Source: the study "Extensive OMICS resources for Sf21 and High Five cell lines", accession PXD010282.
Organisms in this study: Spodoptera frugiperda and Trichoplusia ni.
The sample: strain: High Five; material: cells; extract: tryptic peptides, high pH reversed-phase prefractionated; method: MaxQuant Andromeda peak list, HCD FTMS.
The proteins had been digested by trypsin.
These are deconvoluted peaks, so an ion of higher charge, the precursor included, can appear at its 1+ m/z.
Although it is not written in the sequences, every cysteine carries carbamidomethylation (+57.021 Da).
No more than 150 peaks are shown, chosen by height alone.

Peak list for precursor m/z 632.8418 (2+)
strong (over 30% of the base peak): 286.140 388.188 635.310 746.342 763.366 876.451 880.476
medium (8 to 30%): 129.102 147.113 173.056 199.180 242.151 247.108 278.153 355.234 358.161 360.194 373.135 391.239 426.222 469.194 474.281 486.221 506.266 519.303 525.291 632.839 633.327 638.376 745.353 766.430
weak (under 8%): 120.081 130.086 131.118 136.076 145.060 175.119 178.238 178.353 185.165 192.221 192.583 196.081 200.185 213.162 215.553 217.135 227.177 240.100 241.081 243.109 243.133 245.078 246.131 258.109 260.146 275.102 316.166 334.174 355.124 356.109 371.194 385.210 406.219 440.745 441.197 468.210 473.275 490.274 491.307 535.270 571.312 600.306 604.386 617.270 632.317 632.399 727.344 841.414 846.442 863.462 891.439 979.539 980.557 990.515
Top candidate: (+43.01)-ELVNQIVNHR [probable]
Monoisotopic mass: 1263.6684 Da; Precursor mass error: +0.5 ppm; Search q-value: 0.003; Order taken from the database: N8-H9
Peak labels: 175.12 (y(1)), 426.22 (y(3)), 525.29 (y(4)), 638.38 (y(5)), 766.43 (y(6)), 880.48 (y(7)), 440.75 (y(7)(2+)), 979.54 (y(8)), 490.27 (y(8)(2+)), 173.06 (b(1)), 286.14 (b(2)), 385.21 (b(3)), 145.06 (a(1)), 632.84 (prec(2+))